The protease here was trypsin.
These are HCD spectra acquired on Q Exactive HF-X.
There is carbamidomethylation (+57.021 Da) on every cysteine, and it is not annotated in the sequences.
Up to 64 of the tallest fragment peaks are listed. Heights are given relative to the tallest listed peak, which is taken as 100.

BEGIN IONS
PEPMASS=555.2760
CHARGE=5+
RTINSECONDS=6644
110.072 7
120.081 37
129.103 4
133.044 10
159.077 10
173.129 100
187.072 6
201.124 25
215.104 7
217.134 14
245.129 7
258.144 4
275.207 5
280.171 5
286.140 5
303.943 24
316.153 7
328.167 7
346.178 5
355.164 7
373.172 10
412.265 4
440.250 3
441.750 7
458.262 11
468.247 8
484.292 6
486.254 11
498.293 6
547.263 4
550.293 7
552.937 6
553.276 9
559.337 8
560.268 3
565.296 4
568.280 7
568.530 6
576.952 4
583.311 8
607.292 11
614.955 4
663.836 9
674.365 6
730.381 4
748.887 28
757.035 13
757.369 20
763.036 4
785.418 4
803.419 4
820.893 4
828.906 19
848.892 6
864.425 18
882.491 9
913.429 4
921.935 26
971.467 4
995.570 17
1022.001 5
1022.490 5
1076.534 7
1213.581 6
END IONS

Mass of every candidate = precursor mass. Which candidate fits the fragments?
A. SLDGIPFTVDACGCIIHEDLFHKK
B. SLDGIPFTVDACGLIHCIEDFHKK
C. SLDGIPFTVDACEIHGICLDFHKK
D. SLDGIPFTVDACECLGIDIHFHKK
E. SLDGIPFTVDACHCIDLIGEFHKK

Final answer: B, SLDGIPFTVDACGLIHCIEDFHKK.

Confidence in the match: 0.99
Labelled peaks:
immonium H 110.072
immonium F 120.081
y1-H2O+ 129.103
immonium C(cam) 133.044
internal DA-CO 159.077
a2+ 173.129
internal DA 187.072
b2+ 201.124
internal VD 215.104
internal PF-CO 217.134
internal PF 245.129
y2+ 275.207
y4++ 280.171
internal LDG 286.140
b3+ 316.153
internal PFT-H2O 328.167
internal PFT 346.178
b4-H2O+ 355.164
b4+ 373.172
y3+ 412.265
a5+ 458.262
b5-H2O+ 468.247
b5+ 486.254
y13+++ 552.937
y13+++ M+1 553.276
y4+ 559.337
internal PFTVD 560.268
b6-H2O+ 565.296
b6+ 583.311
y9++ 607.292
y15+++ 614.955
y10++ 663.836
y5+ 674.365
b7+ 730.381
y12++ 748.887
y19+++ 763.036
y6+ 803.419
y13++ 828.906
y14++ 864.425
y15-NH3++ 913.429
y15++ 921.935
y16++ 971.467
y17++ 1022.001
y8+ 1076.534
y9+ 1213.581